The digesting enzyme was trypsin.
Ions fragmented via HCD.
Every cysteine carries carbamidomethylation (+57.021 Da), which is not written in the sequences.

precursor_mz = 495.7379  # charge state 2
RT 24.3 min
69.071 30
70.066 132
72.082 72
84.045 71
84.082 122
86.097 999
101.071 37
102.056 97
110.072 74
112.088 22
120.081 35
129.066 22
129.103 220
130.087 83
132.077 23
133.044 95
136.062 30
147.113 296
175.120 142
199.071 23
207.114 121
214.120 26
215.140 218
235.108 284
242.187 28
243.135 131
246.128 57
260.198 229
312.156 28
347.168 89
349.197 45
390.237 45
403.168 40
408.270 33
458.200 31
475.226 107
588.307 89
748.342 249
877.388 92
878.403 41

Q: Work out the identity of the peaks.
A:
175.120,y1
347.168,y3
475.226,y4
588.307,y5
748.342,y6
877.388,y7
243.135,b2
403.168,b3
458.200,y4-NH3
215.140,a2
84.045,imm(E-H2O)
86.097,imm(L/I)
101.071,imm(Q)
102.056,imm(E)
112.088,imm(R-NH3)
133.044,imm(C(cam))

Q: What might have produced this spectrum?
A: IECLQGDR 99%

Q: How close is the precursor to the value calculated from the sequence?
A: Calculation gives m/z 495.7373, hence an error of +1.2 ppm.